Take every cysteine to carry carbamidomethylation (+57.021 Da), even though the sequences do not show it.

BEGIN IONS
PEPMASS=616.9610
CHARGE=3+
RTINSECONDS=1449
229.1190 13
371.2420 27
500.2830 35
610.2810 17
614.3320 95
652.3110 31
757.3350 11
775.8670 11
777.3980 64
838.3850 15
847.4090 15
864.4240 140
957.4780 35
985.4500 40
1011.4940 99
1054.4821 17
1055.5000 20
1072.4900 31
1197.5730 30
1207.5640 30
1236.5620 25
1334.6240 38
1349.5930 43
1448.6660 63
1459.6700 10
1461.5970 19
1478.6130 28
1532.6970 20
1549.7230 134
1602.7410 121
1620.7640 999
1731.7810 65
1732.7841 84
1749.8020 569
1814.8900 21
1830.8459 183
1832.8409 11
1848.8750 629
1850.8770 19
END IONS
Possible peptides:
* VEATNHWFSYNEPVR [0.99]
Formula: C84H117N23O25; Error: +1.1 ppm; Share of listed intensity explained: 89%; Cleavages seen: 12 of 14; Taxon: Phytophthora nicotianae; Neutral mass: 1847.861 Da; Residues whose order the peaks leave open: P13-R15
Peaks accounted for: 229.1190 [b2]; 371.2420 [y3]; 500.2830 [y4]; 614.3320 [y5]; 652.3110 [b6]; 777.3980 [y6]; 838.3850 [b7]; 847.4090 [y7-17]; 864.4240 [y7]; 985.4500 [b8]; 1011.4940 [y8]; 1054.4821 [b9-18]; 1072.4900 [b9]; 1197.5730 [y9]; 1334.6240 [y10]; 1349.5930 [b11]; 1448.6660 [y11]; 1461.5970 [b12-17]; 1532.6970 [y12-17]; 1549.7230 [y12]; 1602.7410 [y13-18]; 1620.7640 [y13]; 1731.7810 [y14-18]; 1732.7841 [y14-17]; 1749.8020 [y14]; 1848.8750 [precursor]

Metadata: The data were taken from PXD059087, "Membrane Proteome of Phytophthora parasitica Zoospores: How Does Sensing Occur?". Origin (species): Phytophthora nicotianae. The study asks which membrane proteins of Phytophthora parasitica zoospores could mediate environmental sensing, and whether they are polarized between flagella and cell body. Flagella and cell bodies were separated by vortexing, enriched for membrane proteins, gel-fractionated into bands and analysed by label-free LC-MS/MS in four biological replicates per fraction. Sample conditions: material: zoospore flagella membrane fraction; time: zoospore stage; medium: V8 liquid medium, then 2% water agar for 7 days, zoospores released in water; extract: membrane-enriched (Mem-PER), SDS-PAGE gel band in-gel tryptic digest. Cleaved with trypsin. Spectra were acquired on timsTOF Pro.